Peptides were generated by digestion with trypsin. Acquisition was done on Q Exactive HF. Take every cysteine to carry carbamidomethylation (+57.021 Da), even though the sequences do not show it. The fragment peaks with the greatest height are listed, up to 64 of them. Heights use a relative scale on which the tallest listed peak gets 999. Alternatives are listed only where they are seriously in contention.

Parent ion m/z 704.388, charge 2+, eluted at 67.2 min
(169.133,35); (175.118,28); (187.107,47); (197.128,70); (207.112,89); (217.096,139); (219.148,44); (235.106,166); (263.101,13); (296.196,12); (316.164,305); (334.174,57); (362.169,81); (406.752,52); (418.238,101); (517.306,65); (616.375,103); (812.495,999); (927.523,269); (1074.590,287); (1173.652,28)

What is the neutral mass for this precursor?
By the relation M = (m/z − 1.00728) × 2, M is 1406.761 Da.

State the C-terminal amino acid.
Arginine (R).

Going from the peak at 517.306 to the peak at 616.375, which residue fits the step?
Here the gap is 99.069, a match for valine (V) with its residue mass of 99.068.

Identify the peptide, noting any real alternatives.
FSVFDPVVVSVGR
Certainty: 99%
Next best: none found

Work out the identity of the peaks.
175.12  y1
418.24  y4
517.31  y5
616.38  y6
812.50  y8
406.75  y8++
927.52  y9
1074.59  y10
1173.65  y11
235.11  b2
334.17  b3
217.10  b2-H2O
316.16  b3-H2O
207.11  a2
169.13  int. PV-CO
187.11  int. SV
197.13  int. PV
263.10  int. FD
296.20  int. PVV
362.17  int. VFD

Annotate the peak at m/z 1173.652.
Peak m/z 1173.652 -> y11: the last 11 residues (VFDPVVVSVGR), charge 1+.

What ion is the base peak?
The signal at m/z 812.495 corresponds to y8, namely the last 8 residues (PVVVSVGR), charge 1+.

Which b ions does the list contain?
b2 and b3.